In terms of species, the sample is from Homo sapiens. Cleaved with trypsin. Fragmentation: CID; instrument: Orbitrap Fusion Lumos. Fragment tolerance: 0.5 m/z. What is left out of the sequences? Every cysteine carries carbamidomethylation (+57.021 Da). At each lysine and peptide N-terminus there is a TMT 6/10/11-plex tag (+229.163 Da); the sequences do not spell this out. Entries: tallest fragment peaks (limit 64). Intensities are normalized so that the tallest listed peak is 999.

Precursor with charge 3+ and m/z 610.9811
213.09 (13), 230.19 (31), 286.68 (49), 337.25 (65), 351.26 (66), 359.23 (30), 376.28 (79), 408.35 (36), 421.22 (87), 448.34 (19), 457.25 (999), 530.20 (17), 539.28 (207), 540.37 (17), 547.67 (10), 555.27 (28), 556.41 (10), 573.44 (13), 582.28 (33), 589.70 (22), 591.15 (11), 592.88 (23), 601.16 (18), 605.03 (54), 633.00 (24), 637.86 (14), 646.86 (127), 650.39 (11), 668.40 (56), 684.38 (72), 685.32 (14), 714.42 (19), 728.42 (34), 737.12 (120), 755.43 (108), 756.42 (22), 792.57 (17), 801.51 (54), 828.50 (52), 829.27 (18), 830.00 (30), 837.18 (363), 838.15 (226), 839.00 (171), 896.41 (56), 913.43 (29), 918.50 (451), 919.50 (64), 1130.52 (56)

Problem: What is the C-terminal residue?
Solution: Lysine, symbol K.

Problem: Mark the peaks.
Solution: 376.28 y1, 539.28 y2, 668.40 y3, 755.43 y4, 918.50 y5, 1130.52 y7, 737.12 y10^2, 359.23 b1, 286.68 b3^2, 351.26 b4^2, 913.43 b6, 457.25 b6^2, 582.28 b8^2, 646.86 b9^2, 555.27 b3-NH3, 684.38 b4-NH3, 896.41 b6-NH3, 605.03 precursor-H2O^3, 540.37 y2 13C, 556.41 b3-NH3 13C, 685.32 b4-NH3 13C, 756.42 y4 13C, 919.50 y5 13C

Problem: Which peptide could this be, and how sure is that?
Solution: {"EGREPDYSEYK": "99%"}

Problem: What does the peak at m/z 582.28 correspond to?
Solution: The peak at m/z 582.28 is assigned to b8^2, which represents the first 8 residues (EGREPDYS), charge 2+.